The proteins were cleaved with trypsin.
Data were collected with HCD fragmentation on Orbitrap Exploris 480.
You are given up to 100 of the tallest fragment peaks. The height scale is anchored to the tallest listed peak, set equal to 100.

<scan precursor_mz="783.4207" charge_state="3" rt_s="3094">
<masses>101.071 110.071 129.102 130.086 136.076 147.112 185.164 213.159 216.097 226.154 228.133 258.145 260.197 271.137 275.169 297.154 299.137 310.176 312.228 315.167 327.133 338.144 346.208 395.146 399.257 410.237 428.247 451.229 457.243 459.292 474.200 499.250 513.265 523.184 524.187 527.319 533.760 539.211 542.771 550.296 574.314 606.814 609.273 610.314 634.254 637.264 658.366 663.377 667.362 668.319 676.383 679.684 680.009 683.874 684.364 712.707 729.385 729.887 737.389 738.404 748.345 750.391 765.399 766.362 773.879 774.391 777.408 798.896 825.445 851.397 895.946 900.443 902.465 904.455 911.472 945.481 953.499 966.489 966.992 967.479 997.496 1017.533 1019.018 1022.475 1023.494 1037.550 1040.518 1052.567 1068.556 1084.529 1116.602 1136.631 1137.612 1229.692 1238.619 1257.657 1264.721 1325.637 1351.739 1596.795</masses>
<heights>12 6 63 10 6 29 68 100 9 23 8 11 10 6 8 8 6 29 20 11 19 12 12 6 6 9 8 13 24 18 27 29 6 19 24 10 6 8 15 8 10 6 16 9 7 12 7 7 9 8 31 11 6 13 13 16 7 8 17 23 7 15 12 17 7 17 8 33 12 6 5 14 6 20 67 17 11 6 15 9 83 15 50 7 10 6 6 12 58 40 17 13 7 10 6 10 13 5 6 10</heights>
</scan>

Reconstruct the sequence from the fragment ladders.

For the precursor at m/z 783.4207 in charge state 3+, the neutral mass is 2347.240 Da.

y ladder from the C-terminus, baseline water + proton = 19.018:
y1 147.112: +128.094 = K
y2 275.169: +128.057 = Q
y3 346.208: +71.039 = A
y4 459.292: +113.084 = L/I
y5 574.314: +115.022 = D
y6 737.389: +163.075 = Y
y7 900.443: +163.054 = Y
y8 997.496: +97.053 = P
y9 1084.529: +87.033 = S
y? 1596.795: +512.266 = a gap of unknown composition
From the final y ion to the full peptide (MH+): 751.45 = a gap of unknown composition

The b series goes from the N-terminus, and its starting value is a proton (1.007):
b2 213.159: +212.152 = a gap (could be L/I + V, in either order)
b3 312.228: +99.069 = V
b4 399.257: +87.029 = S
b5 527.319: +128.062 = Q
b? 1136.631: +609.312 = a gap of unknown composition
b? 1264.721: +128.090 = K
b? 1351.739: +87.018 = S

The complement of y 1596.795 lies 225.14 from b 527.319: a gap (could be K + P, in either order)
The complement of y 1596.795 lies 384.17 from b 1136.631: a gap of unknown composition

That gives {212.152}VSQ{225.14}{384.17}KSPYYDLAQK; these steps do not settle the rest. Each L may be isoleucine.

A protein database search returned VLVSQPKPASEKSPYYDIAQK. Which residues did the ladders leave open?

Gap 212.152 -> VL (212.152)
Gap 225.14 -> PK (225.148)
Gap 384.17 -> PASE (384.164)
Whole peptide: calculated 2347.242 Da, measured 2347.240.

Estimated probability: 99%
Peak annotations: 101.071 Imm-Q, 129.102 y1-H2O+, 130.086 y1-NH3+, 136.076 Imm-Y, 147.112 y1+, 185.164 a2+, 213.159 b2+, 216.097 int. SQ, 226.154 int. PK, 258.145 y2-NH3+, 275.169 y2+, 297.154 int. VSQ-H2O, 299.137 int. YY-CO, 312.228 b3+, 315.167 int. VSQ, 327.133 int. YY, 346.208 y3+, 399.257 b4+, 428.247 int. LVSQ, 459.292 y4+, 499.250 y8++, 513.265 int. PASEK, 527.319 b5+, 533.760 y9-H2O++, 539.211 int. PYYD, 542.771 y9++, 574.314 y5+, 606.814 y10++, 610.314 int. PKPASE, 676.383 b13++, 679.684 y18+++, 712.707 y19+++, 737.389 y6+, 777.408 prec-H2O+++, 798.896 y14++, 900.443 y7+, 902.465 y16-H2O++, 911.472 y16++, 945.481 b17++, 966.489 y17-H2O++, 966.992 y17-NH3++, 997.496 y8+, 1019.018 y18++, 1037.550 b19++, 1068.556 y19++, 1084.529 y9+, 1136.631 b11+, 1264.721 b12+, 1351.739 b13+, 1596.795 y14+
Likely also present: AEHLVLPRPEDYK/2 at m/z 783.92, with 310.176 y2+, 338.144 b3+, 451.229 b4+, 550.296 b5+, 663.377 b6+, 904.455 y7+, 1017.533 y8+, 1116.602 y9+, 1229.692 y10+, 1257.657 b11+